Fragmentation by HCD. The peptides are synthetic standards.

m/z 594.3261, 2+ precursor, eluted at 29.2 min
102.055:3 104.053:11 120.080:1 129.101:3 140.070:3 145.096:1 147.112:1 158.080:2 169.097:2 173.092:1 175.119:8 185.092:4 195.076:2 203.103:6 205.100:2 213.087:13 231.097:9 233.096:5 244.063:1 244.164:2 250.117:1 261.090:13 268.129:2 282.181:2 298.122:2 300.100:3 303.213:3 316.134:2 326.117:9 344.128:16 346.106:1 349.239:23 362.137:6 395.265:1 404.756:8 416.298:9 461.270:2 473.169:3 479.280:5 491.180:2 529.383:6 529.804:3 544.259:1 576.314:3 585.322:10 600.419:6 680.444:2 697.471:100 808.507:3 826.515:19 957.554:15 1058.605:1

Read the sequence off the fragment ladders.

Neutral mass 1186.638 Da (precursor m/z 594.3261, 2+).

The y series is read from the C-terminus and starts from water plus a proton (19.018):
y1 175.119: +156.101 = R
y2 303.213: +128.094 = K
y3 416.298: +113.085 = L/I
y4 529.383: +113.085 = L/I
y5 600.419: +71.036 = A
y6 697.471: +97.052 = P
y7 826.515: +129.044 = E
y8 957.554: +131.039 = M
y9 1058.605: +101.051 = T
Delta (MH+ - last y): 129.04 = E

b series read N-terminus first; origin at a proton (1.007):
b2 231.097: +230.090 = a gap that may be E + T, or M + V (this step gives no order)
b3 362.137: +131.040 = M
b4 491.180: +129.043 = E

We match the spectrum to ETMEPAILKR, calculated mass 1186.638 Da. Caveat: nothing in these steps tells L from I.

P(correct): 99%
Assigned peaks: 102.055 is a1, 104.053 is Imm-M, 169.097 is internal PA, 175.119 is y1, 203.103 is a2, 205.100 is internal TM-CO, 213.087 is b2-H2O, 231.097 is b2, 233.096 is internal TM, 261.090 is internal ME, 282.181 is internal PAI, 303.213 is y2, 344.128 is b3-H2O, 349.239 is y6^2, 362.137 is b3, 395.265 is internal PAIL, 404.756 is y7-H2O^2, 416.298 is y3, 473.169 is b4-H2O, 479.280 is y8^2, 491.180 is b4, 529.383 is y4, 529.804 is y9^2, 585.322 is prec-H2O^2, 600.419 is y5, 680.444 is y6-NH3, 697.471 is y6, 808.507 is y7-H2O, 826.515 is y7, 957.554 is y8, 1058.605 is y9